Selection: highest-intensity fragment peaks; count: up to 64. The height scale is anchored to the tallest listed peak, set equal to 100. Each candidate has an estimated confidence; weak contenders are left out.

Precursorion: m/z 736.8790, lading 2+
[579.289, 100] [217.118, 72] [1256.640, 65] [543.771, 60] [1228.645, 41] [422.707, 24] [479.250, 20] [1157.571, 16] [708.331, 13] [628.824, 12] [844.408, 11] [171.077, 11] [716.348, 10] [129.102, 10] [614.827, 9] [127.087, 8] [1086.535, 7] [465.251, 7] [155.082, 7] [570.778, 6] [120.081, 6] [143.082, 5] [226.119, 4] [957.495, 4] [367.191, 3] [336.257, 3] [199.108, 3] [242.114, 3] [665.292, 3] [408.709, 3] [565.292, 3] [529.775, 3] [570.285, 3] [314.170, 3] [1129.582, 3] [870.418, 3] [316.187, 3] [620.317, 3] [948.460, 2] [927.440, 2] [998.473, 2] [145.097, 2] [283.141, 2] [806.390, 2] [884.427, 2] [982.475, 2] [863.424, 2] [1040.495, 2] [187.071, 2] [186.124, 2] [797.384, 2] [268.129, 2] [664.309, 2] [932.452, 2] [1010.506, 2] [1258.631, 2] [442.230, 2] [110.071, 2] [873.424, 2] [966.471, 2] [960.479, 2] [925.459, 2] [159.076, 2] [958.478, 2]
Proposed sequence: SSFRTHQIEAVPT [almost certain]
Modified residues: none
Chemical formula: C64H101N19O21
Mass error: +1.0 ppm
Intensity explained: 76%
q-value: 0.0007
Protein match: Sterol carrier protein 2 (SCP2, P22307)
Taxon: Homo sapiens
Observed mass: 1471.743 Da
Annotated peaks:
mz,ion
110.071,imm H
120.081,imm F
199.108,y2-H2O
217.118,y2
314.170,int IEA
316.187,y3
422.707,b7(2+)
442.230,int QIEA
479.250,b8(2+)
543.771,b9(2+)
570.285,b10-H2O(2+)
570.778,b10-NH3(2+)
579.289,b5
628.824,b11(2+)
716.348,b6
844.408,b7
957.495,b8
1086.535,b9
1129.582,a10
1157.571,b10
1228.645,a11
1256.640,b11

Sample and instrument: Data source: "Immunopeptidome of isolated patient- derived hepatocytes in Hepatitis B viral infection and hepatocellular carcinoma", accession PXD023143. The sample derives from Homo sapiens. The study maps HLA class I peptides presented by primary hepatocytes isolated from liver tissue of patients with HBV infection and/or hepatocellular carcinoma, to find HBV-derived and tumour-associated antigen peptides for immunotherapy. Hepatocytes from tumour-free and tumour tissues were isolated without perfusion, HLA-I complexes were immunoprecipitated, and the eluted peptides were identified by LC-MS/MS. These are peptides measured without any protease digest. Spectra were acquired by HCD fragmentation; the instrument was Orbitrap Fusion Lumos.